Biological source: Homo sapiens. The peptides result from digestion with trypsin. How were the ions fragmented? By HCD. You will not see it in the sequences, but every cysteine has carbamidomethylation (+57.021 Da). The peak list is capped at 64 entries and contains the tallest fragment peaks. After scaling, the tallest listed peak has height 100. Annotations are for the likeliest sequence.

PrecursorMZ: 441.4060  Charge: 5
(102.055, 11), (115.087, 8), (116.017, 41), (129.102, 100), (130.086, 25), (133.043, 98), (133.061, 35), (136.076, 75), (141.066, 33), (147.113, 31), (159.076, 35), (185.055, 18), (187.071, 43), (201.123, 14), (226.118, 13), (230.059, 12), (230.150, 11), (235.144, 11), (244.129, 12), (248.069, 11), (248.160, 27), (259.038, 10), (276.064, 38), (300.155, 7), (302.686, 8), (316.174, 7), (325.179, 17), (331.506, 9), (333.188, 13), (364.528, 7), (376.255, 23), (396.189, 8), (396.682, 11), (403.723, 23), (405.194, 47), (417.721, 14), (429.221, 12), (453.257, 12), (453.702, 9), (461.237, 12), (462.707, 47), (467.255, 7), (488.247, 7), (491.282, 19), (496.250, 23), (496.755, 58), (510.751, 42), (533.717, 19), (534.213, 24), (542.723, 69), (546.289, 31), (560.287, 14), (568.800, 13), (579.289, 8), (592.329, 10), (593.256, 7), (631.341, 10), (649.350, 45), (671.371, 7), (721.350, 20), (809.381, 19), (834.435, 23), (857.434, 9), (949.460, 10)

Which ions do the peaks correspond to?
y1 = 147.113, y2 = 248.160, y3 = 376.255, y4 = 491.282, y5 = 592.329, y6 = 649.350, y6++ = 325.179, y7 = 809.381, y7++ = 405.194, y8++ = 462.707, y9++ = 542.723, b2 = 187.071, b3 = 300.155, b6 = 671.371, b8 = 857.434, b8++ = 429.221, b9++ = 510.751, b10++ = 560.287, y1-H2O = 129.102, y1-NH3 = 130.086, y2-H2O = 230.150, y6-H2O = 631.341, y6-H2O++ = 316.174, y7-H2O++ = 396.189, y7-NH3++ = 396.682, y8-H2O++ = 453.702, y9-H2O++ = 533.717, y9-NH3++ = 534.213, a2 = 159.076, int(KD) = 244.129, int(CD-CO) = 248.069, int(CD) = 276.064, imm E = 102.055, imm C(cam) = 133.043, imm Y = 136.076

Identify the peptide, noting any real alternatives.
ADLKDKGEYVCDCGTDKTK
Estimated confidence: 0.99

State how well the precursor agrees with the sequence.
With a calculated m/z of 441.4059, the error comes to +0.2 ppm.

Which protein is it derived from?
Titin (TTN, Q8WZ42), residues 12650 to 12668.

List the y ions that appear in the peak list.
y1, y2, y3, y4, y5, y6, y7, y8 and y9.